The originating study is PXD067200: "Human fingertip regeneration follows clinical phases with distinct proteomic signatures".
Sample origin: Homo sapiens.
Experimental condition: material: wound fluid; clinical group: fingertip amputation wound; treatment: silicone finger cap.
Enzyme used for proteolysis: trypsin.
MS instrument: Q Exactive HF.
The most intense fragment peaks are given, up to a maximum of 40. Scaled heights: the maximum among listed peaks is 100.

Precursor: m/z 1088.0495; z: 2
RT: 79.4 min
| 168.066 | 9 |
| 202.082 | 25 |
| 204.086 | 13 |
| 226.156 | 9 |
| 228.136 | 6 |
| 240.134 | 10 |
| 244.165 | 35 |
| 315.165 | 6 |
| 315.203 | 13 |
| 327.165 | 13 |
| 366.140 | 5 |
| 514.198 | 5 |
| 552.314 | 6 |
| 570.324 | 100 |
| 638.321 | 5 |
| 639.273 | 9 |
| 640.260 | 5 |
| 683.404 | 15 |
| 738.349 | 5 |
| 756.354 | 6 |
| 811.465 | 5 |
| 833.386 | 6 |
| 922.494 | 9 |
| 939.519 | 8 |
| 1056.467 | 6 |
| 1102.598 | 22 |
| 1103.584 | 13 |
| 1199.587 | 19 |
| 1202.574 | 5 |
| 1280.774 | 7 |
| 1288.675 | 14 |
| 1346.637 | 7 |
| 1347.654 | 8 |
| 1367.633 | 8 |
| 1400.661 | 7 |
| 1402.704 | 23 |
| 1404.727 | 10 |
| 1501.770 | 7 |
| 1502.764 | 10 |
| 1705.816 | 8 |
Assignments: y2 at 244.165 | y3 at 315.203 | y6 at 570.324 | y7 at 683.404 | y8 at 811.465 | y9 at 939.519 | y10 at 1102.598 | y11 at 1288.675 | y12 at 1402.704 | y13 at 1501.770 | b2 at 202.082 | b3 at 315.165 | y2-H2O at 226.156 | y6-H2O at 552.314 | y9-NH3 at 922.494 | b8-NH3 at 756.354 | b10-NH3 at 1056.467 | NI internal at 228.136 | PGTA internal at 327.165 | y13 13C at 1502.764
Leading candidate: SNIGSNTVNWYQQLPGTAPK
Assignment confidence: almost certain, 99%
Elemental formula: C96H147N27O31
Monoisotopic mass: 2174.0756 Da
Error: +4.1 ppm
Intensity explained: 67%
Backbone bonds with an ion: 12 of 19
Protein: Immunoglobulin lambda variable 1-44 (IGLV1-44, P01699)
Protein positions: 46-65
Species: Homo sapiens